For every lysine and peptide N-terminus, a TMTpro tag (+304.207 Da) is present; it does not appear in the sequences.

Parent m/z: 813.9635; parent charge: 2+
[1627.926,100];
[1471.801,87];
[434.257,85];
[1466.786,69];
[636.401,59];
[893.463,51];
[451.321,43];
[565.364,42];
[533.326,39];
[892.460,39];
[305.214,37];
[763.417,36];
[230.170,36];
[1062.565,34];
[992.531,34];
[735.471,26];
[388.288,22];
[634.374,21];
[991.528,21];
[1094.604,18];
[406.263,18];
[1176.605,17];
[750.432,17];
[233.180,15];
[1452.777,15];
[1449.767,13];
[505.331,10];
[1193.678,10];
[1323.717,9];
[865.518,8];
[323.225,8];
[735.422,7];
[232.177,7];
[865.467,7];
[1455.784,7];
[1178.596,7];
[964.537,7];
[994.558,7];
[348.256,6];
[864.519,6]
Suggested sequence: EVTEEVANK
ID confidence: 99%
Modifications: only the fixed ones
Molecular formula: C58[13C]14H121N13[15N]4O24
Monoisotopic mass: 1625.9121 Da
Precursor error: +0.2 ppm
Bond coverage: 8 of 8
Source protein: Mitofusin-1 (MFN1, Q8IWA4)
Organism: Homo sapiens
Fragment matches: 451.321: y1 | 565.364: y2 | 636.401: y3 | 735.471: y4 | 864.519: y5 | 1094.604: y7 | 1193.678: y8 | 434.257: b1 | 533.326: b2 | 634.374: b3 | 763.417: b4 | 892.460: b5 | 991.528: b6 | 1062.565: b7 | 1176.605: b8 | 406.263: a1 | 505.331: a2 | 735.422: a4 | 305.214: tag ion

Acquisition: Sample species: Homo sapiens. Digestion enzyme: trypsin. Instrument = Q Exactive HF-X. These are deconvoluted peaks, so an ion of higher charge, the precursor included, can appear at its 1+ m/z.